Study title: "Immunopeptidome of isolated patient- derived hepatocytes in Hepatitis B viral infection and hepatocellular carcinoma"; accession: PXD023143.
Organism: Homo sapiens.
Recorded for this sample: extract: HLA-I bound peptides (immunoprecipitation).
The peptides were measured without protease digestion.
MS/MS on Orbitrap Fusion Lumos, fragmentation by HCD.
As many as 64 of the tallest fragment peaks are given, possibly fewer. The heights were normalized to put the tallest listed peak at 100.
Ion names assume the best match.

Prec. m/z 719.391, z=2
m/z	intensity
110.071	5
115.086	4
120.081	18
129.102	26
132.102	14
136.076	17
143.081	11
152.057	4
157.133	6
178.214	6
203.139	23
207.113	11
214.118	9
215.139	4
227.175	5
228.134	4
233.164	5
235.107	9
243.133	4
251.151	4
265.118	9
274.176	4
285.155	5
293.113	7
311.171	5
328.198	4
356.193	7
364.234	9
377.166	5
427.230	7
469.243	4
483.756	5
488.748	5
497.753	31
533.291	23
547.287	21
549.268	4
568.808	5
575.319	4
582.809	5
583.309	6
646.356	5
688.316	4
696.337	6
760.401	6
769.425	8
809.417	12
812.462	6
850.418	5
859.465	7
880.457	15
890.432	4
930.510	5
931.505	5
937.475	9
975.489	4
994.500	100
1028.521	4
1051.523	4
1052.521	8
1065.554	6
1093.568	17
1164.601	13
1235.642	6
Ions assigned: y1 132.102, y2 203.139, y3 274.176, b2 235.107, b5 549.268, b6 696.337, b7 809.417, b8 880.457, b9 937.475, b9++ 469.243, b10 994.500, b10++ 497.753, b11 1093.568, b11++ 547.287, b12 1164.601, b12++ 582.809, b13 1235.642, b10-H2O++ 488.748, a2 207.113, int(AA-CO) 115.086, int(AA) 143.081, int(GGV) 214.118, int(GVA) 228.134, int(AGGV) 285.155, imm(F) 120.081, b12++ isotope 583.309
Interpretation: SFAKDFLAGGVAAAI, 0.99
Modifications: none | Elemental formula: C67H104N16O19 | Explained intensity: 59% | Protein match: ADP/ATP translocase 2 (SLC25A5, P05141) | Location: 7-21 | Protein's organism: Homo sapiens | Neutral mass: 1436.767 Da | Stretches of unproven order: S1-F2, A3-D5